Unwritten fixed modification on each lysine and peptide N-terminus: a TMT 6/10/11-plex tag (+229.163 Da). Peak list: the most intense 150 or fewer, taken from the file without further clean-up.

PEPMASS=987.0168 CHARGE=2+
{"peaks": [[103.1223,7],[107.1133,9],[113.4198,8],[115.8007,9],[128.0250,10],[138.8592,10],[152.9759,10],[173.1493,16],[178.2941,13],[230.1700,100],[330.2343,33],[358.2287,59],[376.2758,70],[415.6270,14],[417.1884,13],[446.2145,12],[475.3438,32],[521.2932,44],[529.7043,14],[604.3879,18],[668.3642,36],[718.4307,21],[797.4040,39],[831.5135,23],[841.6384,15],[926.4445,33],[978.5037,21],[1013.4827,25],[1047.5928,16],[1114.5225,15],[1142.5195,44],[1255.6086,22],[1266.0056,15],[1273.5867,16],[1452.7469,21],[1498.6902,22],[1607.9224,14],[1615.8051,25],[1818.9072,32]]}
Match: QYFEESEINEVK
P(correct): 0.99
Modifications: only the fixed ones; Elemental formula: C83[13C]8H139N17[15N]2O29; Theoretical neutral mass: 1972.0195 Da; Precursor error: -0.2 ppm; Share of listed intensity explained: 75%; Cleavages seen: 11 of 11; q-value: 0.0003; Observed mass: 1972.019 Da; Order not fixed by the main ion series: none
Matched peaks: cleaved tag (230.1700); y1 (376.2758); b1 (358.2287); b2 (521.2932); b7 (1142.5195); b4 (797.4040); b3 (668.3642); b5 (926.4445); a1 (330.2343); y2 (475.3438); y11 (1615.8051); b6 (1013.4827); y5 (831.5135); b10 (1498.6902); b8 (1255.6086); precursor-NH3++ (978.5037); y4 (718.4307); y10 (1452.7469); y3 (604.3879); y7 (1047.5928); a7 (1114.5225)

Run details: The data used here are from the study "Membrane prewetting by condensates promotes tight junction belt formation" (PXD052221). The sample was prepared from Canis lupus familiaris. Recorded for this sample: strain: MDCK-II. The peptides come from proteins digested with trypsin. Data acquired on Orbitrap Fusion Lumos.